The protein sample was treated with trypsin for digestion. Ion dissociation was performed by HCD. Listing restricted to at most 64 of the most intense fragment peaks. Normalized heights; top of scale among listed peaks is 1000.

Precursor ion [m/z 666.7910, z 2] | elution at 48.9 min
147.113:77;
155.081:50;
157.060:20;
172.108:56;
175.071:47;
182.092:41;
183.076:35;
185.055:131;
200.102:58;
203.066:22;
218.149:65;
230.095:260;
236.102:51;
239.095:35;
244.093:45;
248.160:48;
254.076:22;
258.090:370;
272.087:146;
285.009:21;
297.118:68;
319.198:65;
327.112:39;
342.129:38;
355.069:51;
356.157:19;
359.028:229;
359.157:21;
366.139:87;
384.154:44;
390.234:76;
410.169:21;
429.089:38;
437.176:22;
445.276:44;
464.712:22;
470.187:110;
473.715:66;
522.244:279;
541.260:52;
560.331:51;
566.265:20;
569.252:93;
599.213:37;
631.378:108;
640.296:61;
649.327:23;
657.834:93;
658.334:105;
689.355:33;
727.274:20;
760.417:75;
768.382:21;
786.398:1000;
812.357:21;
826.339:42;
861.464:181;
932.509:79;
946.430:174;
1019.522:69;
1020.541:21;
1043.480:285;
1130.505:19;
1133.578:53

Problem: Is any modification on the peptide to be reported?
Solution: Yes, specifically carbamidomethylation on C5.

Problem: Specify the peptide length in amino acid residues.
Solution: Length: 12 residues.

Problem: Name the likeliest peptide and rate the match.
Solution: DSSPC(cam)PEDQVAK
Est. probability: 99%
Lower-ranked matches: -

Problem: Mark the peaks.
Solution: y7 786.398, PC(cam) internal 258.090, y9 1043.480, y9 2+ 522.244, PC(cam)-CO internal 230.095, y8 946.430, b3-H2O 272.087, b2-H2O 185.055, PEDQ internal 470.187, PEDQV internal 569.252, y1 147.113, y8 2+ 473.715, y2 218.149, PEDQVA internal 640.296, a2 175.071, DQ internal 244.093, y4 445.276, PED internal 342.129, PC(cam)PED internal 599.213, y8-H2O 2+ 464.712, b2 203.066, y7-H2O 768.382, PC(cam)PEDQ internal 727.274, y10 1130.505
Further peaks fit a co-eluting peptide: QANSATEAGLAATK (2+, m/z 666.84): b2 200.102, y2 248.160, y3 319.198, y4 390.234, y7 631.378, y8 760.417, y9 861.464, y10 932.509, y12 1133.578